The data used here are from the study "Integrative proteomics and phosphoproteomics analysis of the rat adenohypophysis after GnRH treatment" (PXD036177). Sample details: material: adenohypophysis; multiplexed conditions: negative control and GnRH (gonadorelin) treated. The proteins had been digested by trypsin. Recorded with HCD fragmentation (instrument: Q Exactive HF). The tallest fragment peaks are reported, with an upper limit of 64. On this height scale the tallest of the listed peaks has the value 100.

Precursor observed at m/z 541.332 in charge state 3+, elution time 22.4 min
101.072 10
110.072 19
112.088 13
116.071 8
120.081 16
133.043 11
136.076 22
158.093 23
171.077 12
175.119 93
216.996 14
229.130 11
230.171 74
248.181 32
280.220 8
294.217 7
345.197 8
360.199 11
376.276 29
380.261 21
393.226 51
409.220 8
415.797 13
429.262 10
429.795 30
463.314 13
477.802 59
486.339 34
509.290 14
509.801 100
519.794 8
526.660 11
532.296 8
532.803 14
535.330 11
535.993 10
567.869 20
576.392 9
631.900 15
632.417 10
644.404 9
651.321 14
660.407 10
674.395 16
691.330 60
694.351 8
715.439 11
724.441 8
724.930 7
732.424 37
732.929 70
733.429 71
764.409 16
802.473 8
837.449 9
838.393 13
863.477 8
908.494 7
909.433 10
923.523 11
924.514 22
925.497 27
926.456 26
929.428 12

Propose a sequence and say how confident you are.
[+229.1629]-K[+229.1629]ATVLYQGQR
P(correct): 0.99
Other possibilities: none in contention

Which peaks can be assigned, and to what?
101.07 [immonium Q]; 112.09 [immonium R-17]; 136.08 [immonium Y]; 158.09 [y1-17]; 175.12 [y1]; 230.17 [whole tag]; 294.22 [b1^2]; 360.20 [y3]; 380.26 [b3^2]; 429.80 [b4^2]; 486.34 [b5^2]; 535.33 [precursor-18^3]; 567.87 [b6^2]; 631.90 [b7^2]; 651.32 [y5]; 660.41 [b8^2]; 715.44 [b9-18^2]; 724.44 [b9^2]; 764.41 [y6]; 863.48 [y7]
Probably co-isolated: [+229.1629]-C[+57.0215]SVDFAR [z=2] - 393.23 [y3]; 691.33 [b4]; 694.35 [y6]; 838.39 [b5]; 909.43 [b6]